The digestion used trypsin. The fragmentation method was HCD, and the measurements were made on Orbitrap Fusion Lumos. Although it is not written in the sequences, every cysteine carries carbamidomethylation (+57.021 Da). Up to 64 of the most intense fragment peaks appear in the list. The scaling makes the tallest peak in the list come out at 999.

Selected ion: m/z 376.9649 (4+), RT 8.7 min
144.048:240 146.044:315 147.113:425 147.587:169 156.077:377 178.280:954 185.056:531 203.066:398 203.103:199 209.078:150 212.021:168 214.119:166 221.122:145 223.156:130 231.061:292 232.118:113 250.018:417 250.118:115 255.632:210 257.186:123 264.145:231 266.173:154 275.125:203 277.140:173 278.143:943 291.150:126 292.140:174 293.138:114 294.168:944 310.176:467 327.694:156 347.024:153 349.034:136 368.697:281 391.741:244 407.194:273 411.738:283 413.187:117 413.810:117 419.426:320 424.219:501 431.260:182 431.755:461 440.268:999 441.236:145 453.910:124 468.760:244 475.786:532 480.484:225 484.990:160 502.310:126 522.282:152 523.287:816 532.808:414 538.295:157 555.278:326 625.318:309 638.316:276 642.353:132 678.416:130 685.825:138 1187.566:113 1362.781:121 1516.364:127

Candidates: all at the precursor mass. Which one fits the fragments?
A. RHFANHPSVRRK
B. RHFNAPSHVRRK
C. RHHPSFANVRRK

B, sequence RHFNAPSHVRRK. Series b and y, matched ions: 7 for A, 11 for B and 3 for C.

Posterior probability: 99%
Ion assignments: y1 = 147.113, b2++ = 147.587, b3++ = 221.122, a2 = 266.173, b2-NH3 = 277.140, b4++ = 278.143, b2 = 294.168, y6++ = 391.741, y7-H2O++ = 431.260, y7-NH3++ = 431.755, y7++ = 440.268, b3 = 441.236, y8++ = 475.786, y9++ = 532.808, b4 = 555.278, y5-NH3 = 678.416